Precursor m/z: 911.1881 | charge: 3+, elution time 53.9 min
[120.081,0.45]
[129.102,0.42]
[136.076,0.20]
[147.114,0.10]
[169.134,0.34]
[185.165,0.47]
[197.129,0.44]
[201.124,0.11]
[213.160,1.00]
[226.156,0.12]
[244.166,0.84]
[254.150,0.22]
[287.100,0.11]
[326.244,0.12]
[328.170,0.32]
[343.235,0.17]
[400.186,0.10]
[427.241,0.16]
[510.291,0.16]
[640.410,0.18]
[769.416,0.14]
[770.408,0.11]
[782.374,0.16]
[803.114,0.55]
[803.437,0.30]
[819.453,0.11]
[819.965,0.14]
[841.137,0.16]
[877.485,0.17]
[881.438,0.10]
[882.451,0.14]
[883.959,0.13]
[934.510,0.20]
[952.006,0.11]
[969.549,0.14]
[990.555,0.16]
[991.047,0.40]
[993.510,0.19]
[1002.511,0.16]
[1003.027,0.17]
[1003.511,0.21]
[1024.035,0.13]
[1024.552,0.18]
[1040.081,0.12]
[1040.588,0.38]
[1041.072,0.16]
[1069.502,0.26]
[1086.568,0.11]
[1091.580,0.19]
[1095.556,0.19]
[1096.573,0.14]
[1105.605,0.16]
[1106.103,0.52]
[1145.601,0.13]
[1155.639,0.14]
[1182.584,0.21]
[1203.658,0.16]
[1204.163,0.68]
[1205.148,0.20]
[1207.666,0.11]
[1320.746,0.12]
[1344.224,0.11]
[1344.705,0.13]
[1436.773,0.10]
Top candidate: VLLPVMVNLDGFILTHTVEPVTVPK, 99%
Mods: none
Calculated monoisotopic mass: 2730.5394 Da
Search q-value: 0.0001
Source protein: Pyruvate synthase subunit PorA (porA, Q6LX47)
Organism: Methanococcus maripaludis
Labelled peaks: imm. F (120.081); y1-H2O (129.102); y1 (147.114); a2 (185.165); b2 (213.160); y2-H2O (226.156); y2 (244.166); b3 (326.244); internal-PVM (328.170); y3 (343.235); internal-NLDG (400.186); internal-PVMV (427.241); y6 (640.410); y15++ (819.453); y9 (969.549); y18++ (990.555); y19++ (1040.081); y20-H2O++ (1096.573); y20++ (1105.605); y22++ (1203.658); y11 (1207.666); y12 (1320.746)
Probable co-eluting peptide: DVILSIIGMVGADGATYK (2+, m/z 911.98): y8 (782.374); y9 (881.438); y11 (1069.502); y12 (1182.584)

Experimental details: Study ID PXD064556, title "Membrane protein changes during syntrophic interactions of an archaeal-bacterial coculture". Species in the dataset: Nitratidesulfovibrio vulgaris str. Hildenborough and Methanococcus maripaludis S2. The proteins underwent trypsin digestion. Measured on Orbitrap Exploris 480 (HCD).